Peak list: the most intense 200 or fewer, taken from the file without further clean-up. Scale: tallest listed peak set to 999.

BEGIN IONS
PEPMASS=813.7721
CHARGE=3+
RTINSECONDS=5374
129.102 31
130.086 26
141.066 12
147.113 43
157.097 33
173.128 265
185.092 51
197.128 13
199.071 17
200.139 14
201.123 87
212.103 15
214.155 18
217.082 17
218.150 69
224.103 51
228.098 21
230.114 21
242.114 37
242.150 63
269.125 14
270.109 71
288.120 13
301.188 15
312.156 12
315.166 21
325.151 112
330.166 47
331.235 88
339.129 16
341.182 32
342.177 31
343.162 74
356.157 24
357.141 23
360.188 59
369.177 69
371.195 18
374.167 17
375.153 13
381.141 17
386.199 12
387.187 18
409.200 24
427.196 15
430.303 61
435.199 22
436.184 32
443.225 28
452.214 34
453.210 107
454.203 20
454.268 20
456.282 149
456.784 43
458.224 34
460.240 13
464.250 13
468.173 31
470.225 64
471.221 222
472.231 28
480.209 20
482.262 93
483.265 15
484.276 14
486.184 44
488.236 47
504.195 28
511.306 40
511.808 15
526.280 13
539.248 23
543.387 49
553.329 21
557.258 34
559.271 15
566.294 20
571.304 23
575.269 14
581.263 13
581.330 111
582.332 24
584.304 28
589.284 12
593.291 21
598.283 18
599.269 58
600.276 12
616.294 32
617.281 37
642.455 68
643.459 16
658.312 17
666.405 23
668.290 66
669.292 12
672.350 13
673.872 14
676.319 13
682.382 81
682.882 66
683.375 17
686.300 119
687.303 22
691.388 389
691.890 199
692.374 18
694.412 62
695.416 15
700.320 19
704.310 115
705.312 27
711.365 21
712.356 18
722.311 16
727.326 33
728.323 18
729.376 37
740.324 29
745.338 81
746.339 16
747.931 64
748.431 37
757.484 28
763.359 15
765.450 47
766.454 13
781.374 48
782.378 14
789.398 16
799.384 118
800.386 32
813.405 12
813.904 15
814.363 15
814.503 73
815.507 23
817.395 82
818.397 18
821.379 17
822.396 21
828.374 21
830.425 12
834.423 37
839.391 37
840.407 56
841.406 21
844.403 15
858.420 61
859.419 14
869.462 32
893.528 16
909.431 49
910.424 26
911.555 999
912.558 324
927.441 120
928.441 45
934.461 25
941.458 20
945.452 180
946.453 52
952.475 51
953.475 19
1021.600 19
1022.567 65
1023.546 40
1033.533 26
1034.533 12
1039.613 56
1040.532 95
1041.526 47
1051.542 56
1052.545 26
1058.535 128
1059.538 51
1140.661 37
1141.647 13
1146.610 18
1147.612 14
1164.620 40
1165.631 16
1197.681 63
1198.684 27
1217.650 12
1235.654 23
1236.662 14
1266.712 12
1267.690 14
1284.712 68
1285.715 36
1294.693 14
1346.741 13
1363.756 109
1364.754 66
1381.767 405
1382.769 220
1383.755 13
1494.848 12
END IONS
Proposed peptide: TVEGTSELQIPSGTQPGDVLVLAK 99%
Elemental formula: C106H179N27O38; Mass error: +1.7 ppm; Share of listed intensity explained: 70%; Cleavages seen: 21 of 23; Measured neutral mass: 2438.294 Da
Ions assigned:
911.555 y9
1381.767 y14
691.388 y14²⁺
912.558 y9+i
173.128 a2
471.221 PSGTQ internal
1382.769 y14+i
691.890 y14²⁺+i
945.452 b9
456.282 y9²⁺
1058.535 b10
927.441 b9-H2O
686.300 b7-H2O
799.384 b8-H2O
704.310 b7
581.330 PGDVLV internal
1363.756 y14-H2O
1040.532 b10-H2O
482.262 PGDVL internal
331.235 y3
201.123 b2
817.395 b8
682.382 y14-H2O²⁺
343.162 PSGT internal
270.109 PGD internal
369.177 b4-H2O
218.150 y2
1284.712 y13
642.455 y6
682.882 y14-H2O²⁺+i
1364.754 y14-H2O+i
747.931 y15²⁺
470.225 b5-H2O
242.150 LQ internal
1197.681 y12
430.303 y4
1039.613 y10
946.453 b9+i
185.092 PS internal
1059.538 b10+i
224.103 PSG-H2O internal
543.387 y5
330.166 b3
488.236 b5
928.441 b9-H2O+i
456.784 y9²⁺+i
147.113 y1
511.306 y10-H2O²⁺
1140.661 y11
242.114 PSG internal
748.431 y15²⁺+i
1285.715 y13+i
458.224 SELQ internal
557.258 b6-H2O
157.097 PS-CO internal
800.386 b8-H2O+i
129.102 y1-H2O
757.484 y7
1198.684 y12+i
705.312 b7+i
130.086 y1-NH3
582.332 PGDVLV internal+i
687.303 b7-H2O+i
230.114 TQ internal
1021.600 y10-H2O
818.397 b8+i
371.195 ELQ internal
214.155 LQ-CO internal
387.187 b4
199.071 SE-H2O internal
374.167 SGTQ internal
217.082 SE internal
789.398 a8
643.459 y6+i
511.808 y10-H2O²⁺+i
212.103 TQ-H2O internal
483.265 PGDVL internal+i
484.276 ELQI internal
200.139 y2-H2O
1267.690 y13-NH3
575.269 b6
288.120 EGT internal
375.153 EGTS internal
460.240 a5
676.319 a7
1266.712 y13-H2O
312.156 b3-H2O
1494.848 y15

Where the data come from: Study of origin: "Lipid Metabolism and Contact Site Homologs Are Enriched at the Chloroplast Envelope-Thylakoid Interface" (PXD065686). The biological source of the sample is Lathyrus oleraceus. Pea chloroplasts were lysed, and membranes were separated on discontinuous then continuous sucrose gradients. Fractions were TCA-precipitated, gel-loaded and digested in-gel with trypsin. Peptides were run by nano-LC-MS/MS on a CSH C18 column with an Orbitrap Eclipse and searched with Mascot. Experimental condition: material: chloroplast membrane fraction; extract: sucrose gradient membrane fraction, in-gel tryptic digest. Proteolysis was carried out with trypsin. Instrument: Orbitrap Eclipse.